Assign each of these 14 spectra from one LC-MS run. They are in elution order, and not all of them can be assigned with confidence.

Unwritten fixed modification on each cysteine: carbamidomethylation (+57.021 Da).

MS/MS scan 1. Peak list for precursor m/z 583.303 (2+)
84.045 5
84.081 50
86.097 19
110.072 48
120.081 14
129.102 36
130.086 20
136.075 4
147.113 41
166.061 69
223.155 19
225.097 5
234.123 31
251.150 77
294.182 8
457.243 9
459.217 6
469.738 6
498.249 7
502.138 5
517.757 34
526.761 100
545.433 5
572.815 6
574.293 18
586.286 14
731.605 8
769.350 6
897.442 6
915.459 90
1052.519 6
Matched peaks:
147.11 → y1 +K
294.18 → y2 +F
457.24 → y3 +Y
586.29 → y4 +E
915.46 → y6 +SK[GG]
1052.52 → y7 +H
526.76 → y7++
251.15 → b2 +IH
129.10 → y1-H2O
130.09 → y1-NH3
897.44 → y6-H2O
517.76 → y7-H2O++
223.16 → a2
574.29 → p-H2O++
225.10 → int(HS)
459.22 → int(SK[GG]E)
84.05 → imm(E-H2O)
84.08 → imm(K-NH3)
86.10 → imm(L/I)
110.07 → imm(H)
120.08 → imm(F)
136.08 → imm(Y)
Plausible peptides: {"IHSK[GG]EYFK": "99%"}
Cleavages seen: 6 of 7 | Taxon: Mus musculus | Residues whose order the peaks leave open: S3-K4

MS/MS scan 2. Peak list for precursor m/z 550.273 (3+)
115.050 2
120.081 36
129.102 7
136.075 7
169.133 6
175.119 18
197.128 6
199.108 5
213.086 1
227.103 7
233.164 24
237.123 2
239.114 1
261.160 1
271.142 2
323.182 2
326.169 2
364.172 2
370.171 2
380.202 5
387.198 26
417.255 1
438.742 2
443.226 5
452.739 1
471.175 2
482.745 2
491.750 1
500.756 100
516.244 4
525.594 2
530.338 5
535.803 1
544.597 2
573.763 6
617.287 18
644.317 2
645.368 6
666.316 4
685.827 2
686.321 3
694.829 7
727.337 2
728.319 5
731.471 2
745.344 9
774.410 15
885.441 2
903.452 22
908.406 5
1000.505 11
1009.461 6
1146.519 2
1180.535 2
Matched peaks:
175.12 → y1 +R
387.20 → y3 +PD
516.24 → y4 +E
617.29 → y5 +T
745.34 → y6 +Q
908.41 → y7 +Y
1009.46 → y8 +T
1146.52 → y9 +H
573.76 → y9++
694.83 → y10++ +K[GG]
261.16 → b2 +FI
452.74 → b6++
370.17 → y3-NH3
727.34 → y6-H2O
728.32 → y6-NH3
364.17 → y6-H2O++
685.83 → y10-H2O++
686.32 → y10-NH3++
233.16 → a2
544.60 → p-NH3+++
199.11 → int(EP-CO)
213.09 → int(PD)
227.10 → int(EP)
239.11 → int(HT)
380.20 → int(K[GG]H)
644.32 → int(K[GG]HTY)
120.08 → imm(F)
136.08 → imm(Y)
Plausible peptides: {"FIK[GG]HTYQTEPDR": "99%"}
Cleavages seen: 9 of 11 | Taxon: Mus musculus | Residues whose order the peaks leave open: F1-I2, P10-D11

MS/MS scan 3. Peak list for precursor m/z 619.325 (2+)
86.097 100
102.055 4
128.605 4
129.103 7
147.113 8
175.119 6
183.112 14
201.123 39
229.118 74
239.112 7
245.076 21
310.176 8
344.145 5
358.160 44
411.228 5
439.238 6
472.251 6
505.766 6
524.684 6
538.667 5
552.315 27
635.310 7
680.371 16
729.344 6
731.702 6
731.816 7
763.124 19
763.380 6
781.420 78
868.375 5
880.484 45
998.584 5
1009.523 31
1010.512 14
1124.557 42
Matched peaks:
147.11 → y1 +K
310.18 → y2 +Y
552.32 → y3 +K[GG]
680.37 → y4 +Q
781.42 → y5 +T
880.48 → y6 +V
1009.52 → y7 +E
1124.56 → y8 +D
229.12 → b2 +ID
358.16 → b3 +E
129.10 → y1-H2O
201.12 → a2
245.08 → int(DE)
344.15 → int(DEV)
472.25 → int(TQK[GG])
635.31 → int(TQK[GG]Y)
86.10 → imm(L/I)
102.06 → imm(E)
Plausible peptides: {"IDEVTQK[GG]YK": "99%"}
Cleavages seen: 8 of 8 | Taxon: Mus musculus | Residues whose order the peaks leave open: none

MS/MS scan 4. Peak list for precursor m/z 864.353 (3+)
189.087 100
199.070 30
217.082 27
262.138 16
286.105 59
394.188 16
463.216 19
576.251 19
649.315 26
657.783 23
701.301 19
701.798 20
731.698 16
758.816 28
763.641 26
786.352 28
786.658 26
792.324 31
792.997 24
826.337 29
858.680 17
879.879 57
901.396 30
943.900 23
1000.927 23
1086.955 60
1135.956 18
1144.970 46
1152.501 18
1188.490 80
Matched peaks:
262.14 → y2 +DK
463.22 → y4 +SN
649.32 → y6 +SV
901.40 → y8 +DH
576.25 → y10++ +SY
657.78 → y11++ +Y
701.30 → y12++ +S
758.82 → y13++ +D
879.88 → y14++ +K[GG]
943.90 → y15++ +Q
1000.93 → y16++ +N
1086.96 → y18++ +GD
792.32 → y20+++ +SD
217.08 → b2 +DT
1135.96 → y19-NH3++
199.07 → b2-H2O
286.11 → b3-H2O
189.09 → a2
858.68 → p-NH3+++
701.80 → y12++ isotope
Plausible peptides: {"DTSDGDNQK[GG]DSYSYDHSVSNDK": "99%"}
Cleavages seen: 13 of 21 | Taxon: Mus musculus | Residues whose order the peaks leave open: D1-T2, S3-D4, G5-D6, S13-Y14, D15-H16, S17-V18, S19-N20, D21-K22

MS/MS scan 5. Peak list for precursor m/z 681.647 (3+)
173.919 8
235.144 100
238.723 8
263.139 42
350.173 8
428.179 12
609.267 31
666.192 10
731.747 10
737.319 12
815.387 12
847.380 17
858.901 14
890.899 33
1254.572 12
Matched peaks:
609.27 → y5
737.32 → y6 +Q
1254.57 → y9 +QM[Oxidation]K[GG]
847.38 → y13++
890.90 → y14++ +S
263.14 → b2 +YV
350.17 → b3 +S
815.39 → y13-CH4SO++
858.90 → y14-CH4SO++
235.14 → a2
428.18 → int(SPQD)
Plausible peptides: {"YVSPQDVQM[Oxidation]K[GG]QSCNTK": "90%"}
Cleavages seen: 5 of 15 | Taxon: Mus musculus | Residues whose order the peaks leave open: Y1-V2, P4-V7, Q8-K10, S12-K16

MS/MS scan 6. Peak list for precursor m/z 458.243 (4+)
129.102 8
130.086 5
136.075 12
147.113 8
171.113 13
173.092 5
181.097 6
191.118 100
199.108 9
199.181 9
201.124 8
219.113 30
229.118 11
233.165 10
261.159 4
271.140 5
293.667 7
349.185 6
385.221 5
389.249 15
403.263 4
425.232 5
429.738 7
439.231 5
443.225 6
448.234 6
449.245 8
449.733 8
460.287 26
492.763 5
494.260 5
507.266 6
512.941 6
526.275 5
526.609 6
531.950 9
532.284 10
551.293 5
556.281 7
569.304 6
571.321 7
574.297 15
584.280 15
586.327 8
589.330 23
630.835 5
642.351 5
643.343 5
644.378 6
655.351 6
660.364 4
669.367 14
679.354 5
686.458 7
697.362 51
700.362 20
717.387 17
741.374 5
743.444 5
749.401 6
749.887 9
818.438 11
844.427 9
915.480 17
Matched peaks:
147.11 → y1 +K
389.25 → y2 +K[GG]
460.29 → y3 +A
589.33 → y4 +E
717.39 → y5 +Q
818.44 → y6 +T
749.89 → y12++
219.11 → b2 +AF
129.10 → y1-H2O
130.09 → y1-NH3
571.32 → y4-H2O
700.36 → y5-NH3
449.25 → y7-H2O++
741.37 → y12-NH3++
191.12 → a2
915.48 → p++
171.11 → int(PT-CO)
181.10 → int(PT-H2O)
199.11 → int(PT)
201.12 → int(LD-CO)
229.12 → int(LD)
233.17 → int(FL-CO)
261.16 → int(FL)
385.22 → int(LDR)
443.23 → int(EAK[GG])
532.28 → int(FLDR)
Plausible peptides: {"AFLDRPSQPTQEAK[GG]K": "99%"}
Cleavages seen: 8 of 14 | Taxon: Mus musculus | Residues whose order the peaks leave open: A1-F2, D4-P9

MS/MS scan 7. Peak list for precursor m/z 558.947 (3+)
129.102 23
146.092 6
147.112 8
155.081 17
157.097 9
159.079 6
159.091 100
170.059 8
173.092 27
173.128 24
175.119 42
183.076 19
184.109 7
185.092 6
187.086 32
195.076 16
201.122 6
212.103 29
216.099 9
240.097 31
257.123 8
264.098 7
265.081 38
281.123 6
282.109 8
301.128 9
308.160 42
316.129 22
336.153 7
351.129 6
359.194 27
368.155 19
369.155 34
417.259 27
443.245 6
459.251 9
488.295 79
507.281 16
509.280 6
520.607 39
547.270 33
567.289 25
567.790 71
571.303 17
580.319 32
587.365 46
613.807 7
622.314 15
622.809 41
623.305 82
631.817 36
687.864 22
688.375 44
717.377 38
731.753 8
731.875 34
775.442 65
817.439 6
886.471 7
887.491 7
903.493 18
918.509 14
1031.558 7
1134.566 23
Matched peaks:
175.12 → y1 +R
417.26 → y2 +K[GG]
488.30 → y3 +A
587.37 → y4 +V
775.44 → y6 +ST
903.49 → y7 +Q
1031.56 → y8 +Q
580.32 → y9++ +Q
886.47 → y7-NH3
443.25 → y7-H2O++
507.28 → y8-H2O++
571.30 → y9-H2O++
183.08 → b2-H2O
369.16 → b3-H2O
173.09 → a2
359.19 → int(STVA)
159.09 → imm(W)
Plausible peptides: {"EAWEQQQSTVAK[GG]R": "90%"}
Cleavages seen: 8 of 12 | Taxon: Mus musculus | Residues whose order the peaks leave open: E1-E4, S8-T9

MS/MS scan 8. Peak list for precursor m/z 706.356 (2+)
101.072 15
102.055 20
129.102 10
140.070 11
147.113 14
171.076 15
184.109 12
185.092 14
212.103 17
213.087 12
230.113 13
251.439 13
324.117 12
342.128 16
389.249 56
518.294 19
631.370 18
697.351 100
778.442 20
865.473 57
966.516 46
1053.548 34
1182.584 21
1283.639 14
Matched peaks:
147.11 → y1 +K
389.25 → y2 +K[GG]
518.29 → y3 +E
631.37 → y4 +L
778.44 → y5 +F
865.47 → y6 +S
966.52 → y7 +T
1053.55 → y8 +S
1182.58 → y9 +E
1283.64 → y10 +T
230.11 → b2 +QT
129.10 → y1-H2O
212.10 → b2-H2O
213.09 → b2-NH3
342.13 → b3-NH3
101.07 → a1
697.35 → p-H2O++
102.06 → imm(E)
Plausible peptides: {"QTESTSFLEK[GG]K": "98%"}
Cleavages seen: 10 of 10 | Taxon: Mus musculus | Residues whose order the peaks leave open: none

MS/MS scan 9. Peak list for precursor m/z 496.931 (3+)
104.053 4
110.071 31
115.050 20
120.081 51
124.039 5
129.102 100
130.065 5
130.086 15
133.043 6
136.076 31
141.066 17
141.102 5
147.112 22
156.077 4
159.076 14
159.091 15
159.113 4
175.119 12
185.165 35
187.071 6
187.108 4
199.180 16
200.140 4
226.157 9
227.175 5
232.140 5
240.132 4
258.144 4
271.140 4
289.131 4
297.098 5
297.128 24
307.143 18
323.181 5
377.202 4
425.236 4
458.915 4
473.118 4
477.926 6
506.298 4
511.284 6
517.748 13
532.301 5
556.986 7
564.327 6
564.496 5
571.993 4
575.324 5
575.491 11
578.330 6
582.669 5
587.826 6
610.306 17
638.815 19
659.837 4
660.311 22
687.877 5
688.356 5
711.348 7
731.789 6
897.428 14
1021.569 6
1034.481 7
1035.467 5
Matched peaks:
147.11 → y1 +K
307.14 → y2 +C
711.35 → y5 +YQL
897.43 → y6 +W
1034.48 → y7 +H
517.75 → y7++
638.82 → y8++ +K[GG]
688.36 → y9++ +V
129.10 → y1-H2O
130.09 → y1-NH3
289.13 → y2-H2O
575.32 → b4-NH3
185.17 → a2
110.07 → imm(H)
133.04 → imm(C(cam))
136.08 → imm(Y)
159.09 → imm(W)
Plausible peptides: {"LVK[GG]HWYQLCK": "99%"}
Cleavages seen: 7 of 9 | Residues whose order the peaks leave open: Y6-L8

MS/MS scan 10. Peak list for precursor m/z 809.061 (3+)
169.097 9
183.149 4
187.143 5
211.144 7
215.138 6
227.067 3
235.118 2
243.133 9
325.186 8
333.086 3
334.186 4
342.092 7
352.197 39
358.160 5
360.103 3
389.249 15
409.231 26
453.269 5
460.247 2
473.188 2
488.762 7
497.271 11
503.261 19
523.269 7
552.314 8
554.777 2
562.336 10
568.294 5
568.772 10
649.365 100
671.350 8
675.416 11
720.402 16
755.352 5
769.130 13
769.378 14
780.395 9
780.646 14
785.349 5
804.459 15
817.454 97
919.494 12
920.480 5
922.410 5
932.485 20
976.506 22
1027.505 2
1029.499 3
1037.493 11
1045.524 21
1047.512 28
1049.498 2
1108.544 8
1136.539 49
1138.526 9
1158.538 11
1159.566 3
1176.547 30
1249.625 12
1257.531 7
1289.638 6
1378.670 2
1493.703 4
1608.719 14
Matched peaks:
389.25 → y2 +K[GG]K
552.31 → y3 +Y
649.37 → y4 +P
325.19 → y4++
720.40 → y5 +A
817.45 → y6 +P
409.23 → y6++
932.49 → y7 +D
1047.51 → y8 +D
1176.55 → y9 +E
1289.64 → y10 +I
1037.49 → y17++
215.14 → b2 +TL
352.20 → b3 +H
562.34 → b5 +PL
675.42 → b6 +L
804.46 → b7 +E
919.49 → b8 +D
460.25 → b8++
976.51 → b9 +G
488.76 → b9++
1136.54 → b10 +C
568.77 → b10++
1249.63 → b11 +I
1378.67 → b12 +E
1493.70 → b13 +D
1608.72 → b14 +D
1029.50 → y8-H2O
1158.54 → y9-H2O
334.19 → b3-H2O
187.14 → a2
1108.54 → a10
169.10 → int(PA)
183.15 → int(PL-CO)
211.14 → int(PL)
235.12 → int(HP)
243.13 → int(LE)
333.09 → int(DGC)
342.09 → int(EDD-H2O)
358.16 → int(LED)
360.10 → int(EDD)
453.27 → int(PLLE)
473.19 → int(IEDD)
503.26 → int(PYK[GG])
568.29 → int(PLLED)
671.35 → int(PAPYK[GG])
Plausible peptides: {"TLHPLLEDGCIEDDPAPYK[GG]K": "99%"}
Cleavages seen: 16 of 19 | Taxon: Mus musculus | Residues whose order the peaks leave open: T1-L2, P4-L5, K19-K20

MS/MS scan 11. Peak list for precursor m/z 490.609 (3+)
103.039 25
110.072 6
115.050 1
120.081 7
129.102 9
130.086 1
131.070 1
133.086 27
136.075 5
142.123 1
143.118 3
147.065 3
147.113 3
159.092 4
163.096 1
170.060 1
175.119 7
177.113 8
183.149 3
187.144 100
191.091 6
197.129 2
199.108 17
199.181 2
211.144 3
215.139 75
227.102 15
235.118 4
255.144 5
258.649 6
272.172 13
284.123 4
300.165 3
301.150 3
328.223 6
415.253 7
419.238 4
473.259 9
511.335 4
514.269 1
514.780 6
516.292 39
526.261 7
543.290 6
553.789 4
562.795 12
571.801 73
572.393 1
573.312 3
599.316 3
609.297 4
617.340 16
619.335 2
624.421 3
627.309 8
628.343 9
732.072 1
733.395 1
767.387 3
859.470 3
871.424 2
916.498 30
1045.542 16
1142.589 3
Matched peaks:
175.12 → y1 +R
272.17 → y2 +P
419.24 → y3 +F
516.29 → y4 +P
258.65 → y4++
617.34 → y5 +T
859.47 → y6 +K[GG]
916.50 → y7 +G
1045.54 → y8 +E
1142.59 → y9 +P
571.80 → y9++
628.34 → y10++ +I
215.14 → b2 +TL
328.22 → b3 +I
255.14 → y2-NH3
300.17 → y5-H2O++
514.27 → y8-H2O++
562.80 → y9-H2O++
619.34 → y10-H2O++
197.13 → b2-H2O
187.14 → a2
183.15 → int(IP-CO)
199.11 → int(TP)
211.14 → int(IP)
227.10 → int(PE)
284.12 → int(PEG)
526.26 → int(PEGK[GG])
627.31 → int(PEGK[GG]T)
120.08 → imm(F)
Plausible peptides: {"TLIPEGK[GG]TPFPR": "99%"}
Cleavages seen: 10 of 11 | Taxon: Mus musculus | Residues whose order the peaks leave open: T1-L2

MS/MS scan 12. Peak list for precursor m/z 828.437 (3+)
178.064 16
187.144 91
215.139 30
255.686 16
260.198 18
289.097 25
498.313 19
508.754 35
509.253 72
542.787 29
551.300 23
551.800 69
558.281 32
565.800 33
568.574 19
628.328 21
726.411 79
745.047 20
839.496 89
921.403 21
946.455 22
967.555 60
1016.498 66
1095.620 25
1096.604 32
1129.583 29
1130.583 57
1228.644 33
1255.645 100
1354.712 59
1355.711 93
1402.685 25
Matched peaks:
260.20 → y2 +LK
726.41 → y6
839.50 → y7 +L
967.56 → y8 +Q
1095.62 → y9 +Q
1255.65 → y10 +C
628.33 → y10++
1354.71 → y11 +V
1016.50 → b8
508.75 → b8++
1129.58 → b9 +I
1228.64 → b10 +V
187.14 → int(LT-CO)
215.14 → int(LT)
289.10 → int(CQ)
1355.71 → y11 isotope
Plausible peptides: {"KDETK[GG]TQAIVCQQLDLTHLK": "55%", "K[GG]DETKTQAIVCQQLDLTHLK": "35%"}
The doubt is over which residue is modified.
Taxon: Mus musculus

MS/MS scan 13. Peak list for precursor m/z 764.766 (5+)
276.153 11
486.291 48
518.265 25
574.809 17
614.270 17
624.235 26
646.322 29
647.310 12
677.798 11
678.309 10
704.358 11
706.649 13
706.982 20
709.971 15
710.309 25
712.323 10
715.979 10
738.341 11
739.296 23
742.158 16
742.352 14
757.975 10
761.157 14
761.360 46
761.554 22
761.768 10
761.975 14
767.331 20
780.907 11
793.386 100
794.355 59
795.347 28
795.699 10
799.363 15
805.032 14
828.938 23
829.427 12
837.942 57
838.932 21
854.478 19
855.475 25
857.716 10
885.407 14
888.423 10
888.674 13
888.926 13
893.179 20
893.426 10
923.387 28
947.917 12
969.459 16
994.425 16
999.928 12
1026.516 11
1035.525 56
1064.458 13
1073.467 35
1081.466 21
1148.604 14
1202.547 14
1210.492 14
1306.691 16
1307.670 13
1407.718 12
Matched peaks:
276.15 → y2 +EK
486.29 → y4 +PL
646.32 → y5 +C
793.39 → y6 +F
1035.53 → y7 +K[GG]
518.27 → y7++
1148.60 → y8 +L
574.81 → y8++
1306.69 → y10 +GT
1407.72 → y11 +T
704.36 → y11++
837.94 → y14++ +PGL
739.30 → b8
677.80 → b13++
614.27 → b17+++
999.93 → b19++ +GT
1073.47 → b20++ +F
715.98 → b20+++
767.33 → b22+++ +PG
805.03 → b23+++ +L
857.72 → b25+++ +TG
780.91 → y13-NH3++
828.94 → y14-H2O++
829.43 → y14-NH3++
1064.46 → b20-H2O++
761.16 → p-H2O^5
761.36 → p-NH3^5
761.55 → p-NH3^5 isotope
Plausible peptides: {"GGHPSSSETKEEQNKEDGTFPGLTGTLK[GG]FCPLEK": "90%"}
Cleavages seen: 15 of 33 | Taxon: Mus musculus | Residues whose order the peaks leave open: G1-E8, T9-Q13, N14-D17, G18-T19, P21-G22, P31-L32, E33-K34

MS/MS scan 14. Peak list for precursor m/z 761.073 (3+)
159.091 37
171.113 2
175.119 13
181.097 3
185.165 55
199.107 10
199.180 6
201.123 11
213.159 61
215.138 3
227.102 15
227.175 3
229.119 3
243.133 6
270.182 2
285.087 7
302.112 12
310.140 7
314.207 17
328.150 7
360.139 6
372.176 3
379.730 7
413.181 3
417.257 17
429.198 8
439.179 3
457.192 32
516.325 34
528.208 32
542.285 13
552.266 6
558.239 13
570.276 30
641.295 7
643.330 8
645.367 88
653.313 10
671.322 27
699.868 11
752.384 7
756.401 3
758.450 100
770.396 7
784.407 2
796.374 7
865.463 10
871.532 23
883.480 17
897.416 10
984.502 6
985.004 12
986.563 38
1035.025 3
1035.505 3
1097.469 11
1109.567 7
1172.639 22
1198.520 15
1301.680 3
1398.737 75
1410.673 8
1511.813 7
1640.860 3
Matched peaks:
175.12 → y1 +R
417.26 → y2 +K[GG]
516.33 → y3 +V
645.37 → y4 +E
758.45 → y5 +I
379.73 → y5++
871.53 → y6 +I
986.56 → y7 +D
1172.64 → y8 +W
1301.68 → y9 +E
1398.74 → y10 +P
699.87 → y10++
1511.81 → y11 +L
1640.86 → y12 +E
984.50 → y15++ +PTE
1035.03 → y16++ +T
213.16 → b2 +LV
314.21 → b3 +T
770.40 → b7
883.48 → b8 +L
1109.57 → b10 +PE
1410.67 → b12 +WD
752.38 → b7-H2O
865.46 → b8-H2O
185.17 → a2
171.11 → int(TP-CO)
181.10 → int(TP-H2O)
199.11 → int(TP)
199.18 → int(II-CO)
201.12 → int(VT)
215.14 → int(EL-CO)
227.10 → int(PE)
227.18 → int(II)
229.12 → int(DI)
243.13 → int(EL)
302.11 → int(WD)
310.14 → int(PTE-H2O)
328.15 → int(PTE)
360.14 → int(TEE)
372.18 → int(EEL)
413.18 → int(PEW)
429.20 → int(TPTE)
457.19 → int(PTEE)
528.21 → int(PEWD)
570.28 → int(PTEEL)
641.30 → int(PEWDI)
159.09 → imm(W)
985.00 → y15++ isotope
Plausible peptides: {"LVTPTEELPEWDIIEVK[GG]R": "99%"}
Cleavages seen: 14 of 17 | Taxon: Mus musculus | Residues whose order the peaks leave open: L1-V2, P4-E6

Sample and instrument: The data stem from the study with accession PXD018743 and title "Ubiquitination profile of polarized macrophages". Sample source (organism): Mus musculus. The study profiles protein ubiquitination in mouse macrophages polarized by different stimuli. Macrophages treated with PBS (control), LPS (pro-inflammatory) or IL-4 (alternative stimulation) were subjected to ubiquitin-remnant (K-ε-GG) peptide enrichment and label-free LC-MS/MS, one run per condition. The sample: material: macrophages; treatment: vehicle (PBS); extract: K-ε-GG ubiquitin remnant peptide enrichment. The proteins were cleaved with trypsin. Spectra were acquired by HCD fragmentation; the instrument was Q Exactive.